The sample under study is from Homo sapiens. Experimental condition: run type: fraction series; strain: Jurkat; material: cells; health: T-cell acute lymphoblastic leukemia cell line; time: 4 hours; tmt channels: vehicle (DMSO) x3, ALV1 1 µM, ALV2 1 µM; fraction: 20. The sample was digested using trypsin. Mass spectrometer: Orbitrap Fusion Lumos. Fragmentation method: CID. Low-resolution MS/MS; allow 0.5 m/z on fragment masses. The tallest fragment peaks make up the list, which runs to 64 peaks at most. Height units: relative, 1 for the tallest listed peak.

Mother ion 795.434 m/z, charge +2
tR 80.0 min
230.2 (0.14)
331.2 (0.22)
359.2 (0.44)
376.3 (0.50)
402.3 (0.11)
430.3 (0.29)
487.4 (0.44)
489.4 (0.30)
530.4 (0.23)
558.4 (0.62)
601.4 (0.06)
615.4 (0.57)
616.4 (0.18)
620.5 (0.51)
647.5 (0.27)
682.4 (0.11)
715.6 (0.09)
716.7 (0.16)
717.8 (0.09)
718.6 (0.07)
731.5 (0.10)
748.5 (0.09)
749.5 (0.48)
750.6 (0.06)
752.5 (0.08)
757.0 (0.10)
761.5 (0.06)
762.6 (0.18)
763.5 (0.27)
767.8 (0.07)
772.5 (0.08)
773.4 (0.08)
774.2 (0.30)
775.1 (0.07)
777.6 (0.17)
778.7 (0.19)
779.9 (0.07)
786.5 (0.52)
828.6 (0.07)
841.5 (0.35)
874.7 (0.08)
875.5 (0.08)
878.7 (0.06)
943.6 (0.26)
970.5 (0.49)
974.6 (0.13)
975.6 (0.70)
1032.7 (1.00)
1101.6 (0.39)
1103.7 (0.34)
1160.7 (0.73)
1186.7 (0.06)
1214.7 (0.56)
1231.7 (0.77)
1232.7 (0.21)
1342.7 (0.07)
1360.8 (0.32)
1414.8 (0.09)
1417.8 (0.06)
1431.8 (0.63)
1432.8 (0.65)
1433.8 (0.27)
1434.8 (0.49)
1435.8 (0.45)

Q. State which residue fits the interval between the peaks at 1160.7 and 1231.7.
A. The observed gap, 71.0, agrees with the residue mass of alanine (A), 71.0.

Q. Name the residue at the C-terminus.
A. K = lysine.

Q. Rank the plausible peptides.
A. [TMT6plex]-EAGAGPEEMLK[TMT6plex] [high]

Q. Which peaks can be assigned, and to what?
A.
y7: 1032.7
y10: 1231.7
y9: 1160.7
y6: 975.6
b4: 558.4
b5: 615.4
b10: 1214.7
p-H2O²⁺: 786.5
y3: 620.5
y1: 376.3
b8: 970.5
y4: 749.5
b1: 359.2
b3: 487.4
b9: 1101.6
b7: 841.5
y8: 1103.7
y2: 489.4
b2: 430.3
a4: 530.4
a1: 331.2
y10 iso1: 1232.7
a2: 402.3
y4-H2O: 731.5
y5: 878.7
y4 iso1: 750.6
a10: 1186.7

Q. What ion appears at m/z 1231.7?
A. m/z 1231.7 is identified as y10, representing the last 10 residues (AGAGPEEMLK), charge 1+.

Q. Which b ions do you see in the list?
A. b1, b2, b3, b4, b5, b7, b8, b9 and b10.

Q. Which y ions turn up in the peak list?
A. y1, y2, y3, y4, y5, y6, y7, y8, y9 and y10.